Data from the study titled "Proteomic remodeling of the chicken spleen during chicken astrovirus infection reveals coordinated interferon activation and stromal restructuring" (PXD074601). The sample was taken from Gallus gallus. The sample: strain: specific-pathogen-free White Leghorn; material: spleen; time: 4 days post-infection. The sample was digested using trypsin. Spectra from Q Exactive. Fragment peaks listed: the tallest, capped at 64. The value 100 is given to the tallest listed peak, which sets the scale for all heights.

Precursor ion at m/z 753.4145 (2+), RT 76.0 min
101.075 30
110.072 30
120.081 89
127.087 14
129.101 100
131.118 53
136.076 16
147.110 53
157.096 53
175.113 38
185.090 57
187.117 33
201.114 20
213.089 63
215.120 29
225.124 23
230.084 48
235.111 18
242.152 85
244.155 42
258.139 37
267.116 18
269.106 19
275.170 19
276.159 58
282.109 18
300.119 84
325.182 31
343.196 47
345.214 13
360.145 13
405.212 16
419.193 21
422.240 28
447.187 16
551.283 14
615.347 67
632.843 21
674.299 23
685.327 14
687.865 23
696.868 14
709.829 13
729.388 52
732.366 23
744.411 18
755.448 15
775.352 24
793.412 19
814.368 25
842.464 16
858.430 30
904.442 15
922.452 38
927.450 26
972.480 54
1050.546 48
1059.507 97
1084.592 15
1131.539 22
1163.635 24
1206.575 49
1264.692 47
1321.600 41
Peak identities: 147.110 y1 +K; 275.170 y2 +Q; 422.240 y3 +F; 551.283 y4 +E; 793.412 y6 +EL; 922.452 y7 +E; 1050.546 y8 +K; 1163.635 y9 +L; 1264.692 y10 +T; 632.843 y10++; 696.868 y11++ +Q; 242.152 b2 +LQ; 343.196 b3 +T; 842.464 b7; 1084.592 b9 +LE; 129.101 y1-H2O; 405.212 y3-NH3; 904.442 y7-H2O; 687.865 y11-H2O++; 225.124 b2-NH3; 325.182 b3-H2O; 744.411 precursor-H2O++; 120.081 imm. F
Peptide call: LQTLKEELEFQK
Est. probability: 99%
Formula: C68H112N16O22
Calculated monoisotopic mass: 1504.8137 Da
Precursor error: +0.5 ppm
Protein: Lamin-A (LMNA, P13648)
Protein positions: 196-207
Precursor neutral mass: 1504.814 Da
Looks chimeric with: SPDFSNENPLETR, 2+, precursor 753.35. Ions: 300.119 b3; 447.187 b4; 615.347 y5; 729.388 y6; 858.430 y7; 972.480 y8; 1059.507 y9; 1206.575 y10; 1321.600 y11